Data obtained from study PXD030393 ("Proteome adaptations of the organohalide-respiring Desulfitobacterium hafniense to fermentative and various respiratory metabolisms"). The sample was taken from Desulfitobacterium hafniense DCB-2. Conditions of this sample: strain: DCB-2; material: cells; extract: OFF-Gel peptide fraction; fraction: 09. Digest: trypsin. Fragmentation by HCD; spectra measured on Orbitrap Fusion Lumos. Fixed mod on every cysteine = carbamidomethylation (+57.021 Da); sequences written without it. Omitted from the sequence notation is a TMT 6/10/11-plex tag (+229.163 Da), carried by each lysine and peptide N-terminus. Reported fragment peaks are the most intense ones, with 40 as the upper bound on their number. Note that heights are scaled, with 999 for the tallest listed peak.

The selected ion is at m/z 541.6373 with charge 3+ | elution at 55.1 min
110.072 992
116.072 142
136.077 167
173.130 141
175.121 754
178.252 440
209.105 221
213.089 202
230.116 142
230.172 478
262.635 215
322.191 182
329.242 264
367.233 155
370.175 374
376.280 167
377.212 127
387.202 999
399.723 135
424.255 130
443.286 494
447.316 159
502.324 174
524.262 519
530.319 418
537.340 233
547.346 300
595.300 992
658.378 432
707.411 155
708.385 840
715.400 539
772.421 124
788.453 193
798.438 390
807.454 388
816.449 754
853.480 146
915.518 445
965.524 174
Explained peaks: 175.121 y1 +R | 387.202 y3 +PD | 524.262 y4 +H | 262.635 y4²⁺ | 595.300 y5 +A | 708.385 y6 +I | 807.454 y7 +V | 965.524 y9 +GT | 329.242 b1 +V | 443.286 b2 +N | 530.319 b3 +S | 658.378 b4 +Q | 715.400 b5 +G | 816.449 b6 +T | 915.518 b7 +V | 370.175 y3-NH3 | 798.438 b6-H2O | 502.324 a3 | 788.453 a6 | 209.105 internal AH | 213.089 internal PD | 322.191 internal IAH | 110.072 imm H | 230.172 whole tag
Interpretation: VNSQGTVIAHPDR [high]
Modified residues: only the fixed ones | Chemical formula: C66[13C]4H116N21[15N]O22 | Monoisotopic mass: 1621.8739 Da | Precursor error: +9.9 ppm | Cleavages seen: 11 of 12 | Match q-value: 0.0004 | From protein: Methyl-accepting chemotaxis sensory transducer (Dhaf_4543, B8FWP6) | Protein's organism: Desulfitobacterium hafniense | Termini: one end was not made by the enzyme | Residues the ladder does not order: P11-D12